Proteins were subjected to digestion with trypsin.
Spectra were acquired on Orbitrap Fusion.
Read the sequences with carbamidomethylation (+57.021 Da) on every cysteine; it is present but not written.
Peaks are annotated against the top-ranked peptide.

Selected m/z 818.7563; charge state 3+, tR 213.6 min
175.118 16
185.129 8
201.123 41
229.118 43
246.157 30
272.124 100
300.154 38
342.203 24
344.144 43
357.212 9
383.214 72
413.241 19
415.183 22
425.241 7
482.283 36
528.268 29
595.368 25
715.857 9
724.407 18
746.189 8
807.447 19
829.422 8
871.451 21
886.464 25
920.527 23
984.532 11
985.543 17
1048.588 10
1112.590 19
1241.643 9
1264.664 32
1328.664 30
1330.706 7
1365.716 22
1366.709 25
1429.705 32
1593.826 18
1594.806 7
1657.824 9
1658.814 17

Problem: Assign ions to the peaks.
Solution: 272.124 (b3), 383.214 (y3), 344.144 (int. DLD), 229.118 (int. DL), 201.123 (int. DL-CO), 300.154 (int. LDA), 482.283 (y4), 1264.664 (y11-CH4SO), 1429.705 (y12), 1328.664 (y11), 246.157 (y2), 1366.709 (y12-CH4SO 13C), 595.368 (y5), 342.203 (int. LLD), 920.527 (y8-CH4SO), 1365.716 (y12-CH4SO), 415.183 (int. DLDA), 871.451 (y7), 413.241 (int. LDAL), 1112.590 (y9), 807.447 (y7-CH4SO), 1593.826 (y14-CH4SO), 724.407 (y6), 1658.814 (y14 13C), 175.118 (y1), 984.532 (y8), 1048.588 (y9-CH4SO), 1657.824 (y14), 1241.643 (y10), 829.422 (y14++), 185.129 (int. AL)

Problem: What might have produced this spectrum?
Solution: GVDLDALLDLTSEQLM[Oxidation]ELVHAR [firm, 99%]

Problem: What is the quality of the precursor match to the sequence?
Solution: A theoretical m/z of 818.7563 puts the error at 0.0 ppm.